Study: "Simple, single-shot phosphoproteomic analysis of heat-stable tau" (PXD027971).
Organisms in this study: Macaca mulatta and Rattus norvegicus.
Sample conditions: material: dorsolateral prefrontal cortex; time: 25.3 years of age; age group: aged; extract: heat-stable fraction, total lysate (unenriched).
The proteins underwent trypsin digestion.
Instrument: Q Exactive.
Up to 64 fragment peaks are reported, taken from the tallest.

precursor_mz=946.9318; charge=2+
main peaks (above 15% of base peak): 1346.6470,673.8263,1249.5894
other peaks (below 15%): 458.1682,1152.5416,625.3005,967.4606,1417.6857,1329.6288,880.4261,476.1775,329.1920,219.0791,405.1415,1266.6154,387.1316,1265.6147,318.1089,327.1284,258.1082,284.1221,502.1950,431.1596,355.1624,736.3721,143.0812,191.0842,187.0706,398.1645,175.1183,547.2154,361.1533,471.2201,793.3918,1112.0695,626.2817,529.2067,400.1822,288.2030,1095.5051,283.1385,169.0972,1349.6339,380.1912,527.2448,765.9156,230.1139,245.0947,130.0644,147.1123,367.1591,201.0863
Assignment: SMADAAPPGQSSGPFYGPR
Probability: 99%
PTMs: none | Theoretical neutral mass: 1891.8523 Da | Precursor mass error: -1.7 ppm | Share of listed intensity explained: 85% | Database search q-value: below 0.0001 | Order not shown by the fragments: S1-M2, A3-D4, P14-Y16, G17-P18
Interpreted peaks: internal AA (143.08), internal AP (169.10), y1 (175.12), internal AD (187.07), a2 (191.08), b2 (219.08), internal ADA (258.11), internal PGQ (283.14), internal MAD (318.11), y3 (329.19), internal DAAP (355.16), internal PPGQ (380.19), b4-H2O (387.13), b4 (405.14), b5-H2O (458.17), b5 (476.18), b6-H2O (529.21), b6 (547.22), y12++ (625.30), y13++ (673.83), y6 (736.37), y7 (793.39), y8 (880.43), y9 (967.46), y10 (1095.51), y11 (1152.54), y12 (1249.59), y13-NH3 (1329.63), y13 (1346.65), y14 (1417.69)